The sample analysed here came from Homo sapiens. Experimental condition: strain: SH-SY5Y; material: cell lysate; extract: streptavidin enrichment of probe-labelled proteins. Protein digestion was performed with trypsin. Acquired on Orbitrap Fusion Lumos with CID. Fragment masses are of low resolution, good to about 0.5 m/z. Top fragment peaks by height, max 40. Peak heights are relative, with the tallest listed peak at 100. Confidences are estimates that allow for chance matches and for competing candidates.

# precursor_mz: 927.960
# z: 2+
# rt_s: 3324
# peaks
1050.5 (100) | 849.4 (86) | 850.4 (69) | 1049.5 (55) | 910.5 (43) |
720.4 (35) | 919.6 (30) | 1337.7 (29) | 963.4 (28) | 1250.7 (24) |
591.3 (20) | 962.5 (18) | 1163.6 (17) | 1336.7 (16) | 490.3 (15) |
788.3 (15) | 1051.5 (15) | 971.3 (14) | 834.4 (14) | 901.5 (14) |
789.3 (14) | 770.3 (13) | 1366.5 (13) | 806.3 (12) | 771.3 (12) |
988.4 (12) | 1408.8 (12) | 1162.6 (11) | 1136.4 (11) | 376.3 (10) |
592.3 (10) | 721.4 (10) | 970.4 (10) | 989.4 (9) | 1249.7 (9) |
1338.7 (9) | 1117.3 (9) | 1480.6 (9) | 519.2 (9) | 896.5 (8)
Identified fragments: y1 +K[TMT6plex] (376.3); y2 +N (490.3); y3 +T (591.3); y4 +E (720.4); y5 +E (849.4); y6 +I (962.5); y7 +S (1049.5); y8 +L (1162.6); y9 +S (1249.7); y10 +S (1336.7); b6 (519.2); b9 +SSL (806.3); b9-H2O (788.3); b11-H2O (988.4); y3 iso1 (592.3); y4 iso1 (721.4); b11-H2O iso1 (989.4)
Best candidate: TSSGDASSLSIEETNK[TMT6plex] [99%]
Modified residues: a TMT 6/10/11-plex tag on K16
Formula: C72[13C]4H128N19[15N]O33
Bonds covered: 10 of 15
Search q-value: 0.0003
From protein: U4/U6.U5 tri-snRNP-associated protein 1 (SART1, O43290)
Location: 110-125
Species: Homo sapiens
Observed mass: 1853.905 Da
Order taken from the database: T1-A6